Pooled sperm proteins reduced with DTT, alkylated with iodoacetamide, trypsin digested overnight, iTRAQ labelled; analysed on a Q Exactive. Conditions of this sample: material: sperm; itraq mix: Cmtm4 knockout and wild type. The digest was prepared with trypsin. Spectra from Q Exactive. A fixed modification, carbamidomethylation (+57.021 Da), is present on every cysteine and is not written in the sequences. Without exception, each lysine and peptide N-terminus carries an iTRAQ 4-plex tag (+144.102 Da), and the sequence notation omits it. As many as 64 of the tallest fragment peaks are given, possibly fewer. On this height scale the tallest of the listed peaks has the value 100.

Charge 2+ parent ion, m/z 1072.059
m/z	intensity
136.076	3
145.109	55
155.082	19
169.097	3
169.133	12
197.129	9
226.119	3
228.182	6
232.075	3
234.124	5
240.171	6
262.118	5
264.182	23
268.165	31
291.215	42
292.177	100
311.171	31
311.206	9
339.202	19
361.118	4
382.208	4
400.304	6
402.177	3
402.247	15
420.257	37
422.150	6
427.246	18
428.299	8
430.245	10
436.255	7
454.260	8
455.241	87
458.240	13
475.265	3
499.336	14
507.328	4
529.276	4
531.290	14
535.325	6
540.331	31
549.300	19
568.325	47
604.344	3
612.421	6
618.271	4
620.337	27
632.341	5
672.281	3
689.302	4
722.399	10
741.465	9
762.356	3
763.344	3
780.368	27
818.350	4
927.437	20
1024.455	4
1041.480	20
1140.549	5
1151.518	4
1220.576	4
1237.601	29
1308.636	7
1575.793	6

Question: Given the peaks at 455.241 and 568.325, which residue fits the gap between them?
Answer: The observed gap, 113.084, agrees with the residue mass of leucine or isoleucine (L/I), 113.084.

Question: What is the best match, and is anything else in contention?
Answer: {"FYLPGLAPVNFCAEEK": "secure"}

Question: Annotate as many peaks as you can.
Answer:
291.215,y1 +K
420.257,y2 +E
549.300,y3 +E
620.337,y4 +A
780.368,y5 +C
927.437,y6 +F
1041.480,y7 +N
1140.549,y8 +V
1237.601,y9 +P
1308.636,y10 +A
1575.793,y13 +PGL
292.177,b1 +F
455.241,b2 +Y
568.325,b3 +L
722.399,b5 +PG
402.247,y2-18
531.290,y3-18
762.356,y5-18
763.344,y5-17
1024.455,y7-17
1220.576,y9-17
264.182,a1
427.246,a2
540.331,a3
155.082,internal PG
169.097,internal AP
169.133,internal PV-28
197.129,internal PV
232.075,internal CA
234.124,internal NF-28
262.118,internal NF
268.165,internal LPG
311.171,internal PVN
339.202,internal PGLA
361.118,internal CAE
382.208,internal APVN
422.150,internal NFC
436.255,internal PGLAP
458.240,internal PVNF
535.325,internal PGLAPV
618.271,internal PVNFC
136.076,Y immonium
145.109,whole tag

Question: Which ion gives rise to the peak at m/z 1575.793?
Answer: Peak m/z 1575.793 -> y13: the last 13 residues (PGLAPVNFCAEEK), charge 1+.

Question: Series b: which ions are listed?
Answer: b1, b2, b3 and b5.